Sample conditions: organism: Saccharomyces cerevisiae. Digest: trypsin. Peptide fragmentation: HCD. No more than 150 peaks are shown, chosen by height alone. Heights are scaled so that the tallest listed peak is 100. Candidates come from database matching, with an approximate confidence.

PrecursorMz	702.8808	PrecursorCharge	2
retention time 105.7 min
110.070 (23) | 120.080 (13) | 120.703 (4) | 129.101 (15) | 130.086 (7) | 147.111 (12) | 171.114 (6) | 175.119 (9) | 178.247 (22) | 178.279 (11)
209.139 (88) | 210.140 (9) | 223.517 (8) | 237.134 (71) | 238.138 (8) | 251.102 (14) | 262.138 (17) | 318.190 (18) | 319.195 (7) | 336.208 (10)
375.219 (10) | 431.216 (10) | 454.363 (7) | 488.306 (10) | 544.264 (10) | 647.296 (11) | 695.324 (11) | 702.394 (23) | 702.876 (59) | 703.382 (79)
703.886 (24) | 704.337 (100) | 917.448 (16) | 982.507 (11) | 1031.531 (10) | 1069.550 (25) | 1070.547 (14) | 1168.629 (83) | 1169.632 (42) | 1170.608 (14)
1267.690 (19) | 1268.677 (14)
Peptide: HVVSFFAELLDK (prob. 99%)
Modifications: none; Chemical formula: C67H101N15O18; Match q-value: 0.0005; Observed mass: 1403.747 Da; Order not fixed by the main ion series: S4-E8
Fragment matches:
- 147.11: y1
- 262.14: y2
- 375.22: y3
- 488.31: y4
- 1069.55: y9
- 1168.63: y10
- 1267.69: y11
- 237.13: b2
- 917.45: b8
- 129.10: y1-H2O
- 130.09: y1-NH3
- 318.19: b3-H2O
- 209.14: a2
- 702.88: p 2+
- 110.07: imm. H
- 120.08: imm. F
- 210.14: a2 isotope
- 238.14: b2 isotope
- 319.20: b3-H2O isotope
- 703.38: p 2+ isotope
- 703.89: p 2+ 2nd isotope
- 1070.55: y9 isotope
- 1169.63: y10 isotope